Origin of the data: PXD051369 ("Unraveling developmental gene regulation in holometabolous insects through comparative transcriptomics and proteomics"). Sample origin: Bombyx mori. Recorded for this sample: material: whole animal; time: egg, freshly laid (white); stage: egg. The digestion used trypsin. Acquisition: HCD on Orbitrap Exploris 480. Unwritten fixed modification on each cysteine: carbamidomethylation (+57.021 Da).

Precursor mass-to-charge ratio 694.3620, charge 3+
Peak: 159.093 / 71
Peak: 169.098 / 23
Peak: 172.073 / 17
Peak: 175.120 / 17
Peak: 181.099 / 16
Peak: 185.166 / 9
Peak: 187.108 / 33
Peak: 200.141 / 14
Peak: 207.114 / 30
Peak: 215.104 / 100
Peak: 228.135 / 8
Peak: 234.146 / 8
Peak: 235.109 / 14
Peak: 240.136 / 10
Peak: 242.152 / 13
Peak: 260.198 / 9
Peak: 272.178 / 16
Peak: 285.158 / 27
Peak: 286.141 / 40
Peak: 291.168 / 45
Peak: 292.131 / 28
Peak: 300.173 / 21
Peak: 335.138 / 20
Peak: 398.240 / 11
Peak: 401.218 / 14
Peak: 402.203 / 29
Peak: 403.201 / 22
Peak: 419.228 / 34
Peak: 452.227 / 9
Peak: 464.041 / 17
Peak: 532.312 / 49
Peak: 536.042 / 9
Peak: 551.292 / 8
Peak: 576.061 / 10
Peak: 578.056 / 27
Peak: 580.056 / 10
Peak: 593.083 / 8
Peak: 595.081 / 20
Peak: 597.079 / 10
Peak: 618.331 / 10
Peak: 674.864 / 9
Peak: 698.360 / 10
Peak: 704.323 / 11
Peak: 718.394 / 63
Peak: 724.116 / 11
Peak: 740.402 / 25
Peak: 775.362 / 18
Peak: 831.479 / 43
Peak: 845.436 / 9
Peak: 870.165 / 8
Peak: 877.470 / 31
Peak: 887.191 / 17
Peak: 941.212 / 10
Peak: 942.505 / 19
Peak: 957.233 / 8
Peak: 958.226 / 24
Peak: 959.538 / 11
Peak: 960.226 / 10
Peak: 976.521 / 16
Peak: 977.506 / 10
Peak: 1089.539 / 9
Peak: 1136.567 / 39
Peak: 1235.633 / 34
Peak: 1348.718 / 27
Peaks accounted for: a2 = 187.108, b2 = 215.104, y2 = 260.198, internal GNI = 285.158, b3 = 286.141, internal AYG = 292.131, internal YGN = 335.138, internal GNIL = 398.240, y11++ = 674.864, y6 = 740.402, y7 = 877.470, y8 = 976.521, y9 = 1136.567, y10 = 1235.633, y11 = 1348.718
Suggested sequence: VDAYGNILVCVHGFEFLK (99%)
Modifications: only the fixed ones
Precursor mass error: +9.1 ppm
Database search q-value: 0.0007
Neutral mass: 2080.064 Da
Stretches of unproven order: V1-D2, Y4-I7, G13-F16, L17-K18